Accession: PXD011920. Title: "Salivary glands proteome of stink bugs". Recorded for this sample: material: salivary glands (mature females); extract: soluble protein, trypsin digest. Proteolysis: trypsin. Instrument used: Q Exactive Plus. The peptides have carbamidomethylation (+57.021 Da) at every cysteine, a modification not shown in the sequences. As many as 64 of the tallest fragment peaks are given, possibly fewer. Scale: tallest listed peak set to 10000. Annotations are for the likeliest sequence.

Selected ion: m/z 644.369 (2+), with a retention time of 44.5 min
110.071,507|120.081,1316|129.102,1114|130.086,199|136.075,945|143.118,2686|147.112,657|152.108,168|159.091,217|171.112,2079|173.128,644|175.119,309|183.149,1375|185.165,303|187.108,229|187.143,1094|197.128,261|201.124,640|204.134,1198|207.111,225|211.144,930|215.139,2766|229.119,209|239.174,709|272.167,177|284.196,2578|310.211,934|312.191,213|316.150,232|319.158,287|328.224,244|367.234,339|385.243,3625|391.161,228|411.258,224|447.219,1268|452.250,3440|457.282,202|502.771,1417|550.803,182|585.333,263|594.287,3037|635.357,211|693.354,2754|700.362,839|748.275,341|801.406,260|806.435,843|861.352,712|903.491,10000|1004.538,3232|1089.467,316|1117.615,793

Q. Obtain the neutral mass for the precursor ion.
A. Computed: 1286.723 Da. Method: (m/z − 1.00728) × 2.

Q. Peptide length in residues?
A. Its length is 13 residues.

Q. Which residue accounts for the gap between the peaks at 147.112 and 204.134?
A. That is a gap of 57.022, so it matches glycine (G) (residue mass 57.021).

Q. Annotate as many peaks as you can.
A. 120.081 is Imm-F, 129.102 is y1-H2O+, 130.086 is y1-NH3+, 143.118 is a2+, 147.112 is y1+, 171.112 is b2+, 183.149 is internal-PI-CO, 187.108 is y2-NH3+, 187.143 is internal-IT-CO, 197.128 is internal-IT-H2O, 204.134 is y2+, 211.144 is internal-PI, 215.139 is internal-IT, 284.196 is b3+, 310.211 is internal-PIV, 312.191 is internal-ITP, 319.158 is y3+, 328.224 is internal-LIT, 367.234 is b4-H2O+, 385.243 is b4+, 391.161 is internal-FGAD, 411.258 is internal-TPIV, 447.219 is y5+, 452.250 is y9++, 457.282 is internal-PIVF, 502.771 is y10++, 550.803 is y11-NH3++, 585.333 is internal-PIVFGA, 594.287 is y6+, 635.357 is precursor-H2O++, 693.354 is y7+, 806.435 is y8+, 903.491 is y9+, 1004.538 is y10+, 1117.615 is y11+

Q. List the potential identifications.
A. GLITPIVFGADGK, confident, 99%

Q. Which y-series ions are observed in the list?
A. y1, y2, y3, y5, y6, y7, y8, y9, y10 and y11.

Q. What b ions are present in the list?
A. b2, b3 and b4.

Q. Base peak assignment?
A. The peak at m/z 903.491 belongs to y9+, i.e. the last 9 residues (PIVFGADGK), charge 1+.

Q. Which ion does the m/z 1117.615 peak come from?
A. Identity of m/z 1117.615: y11+ - the last 11 residues (ITPIVFGADGK), charge 1+.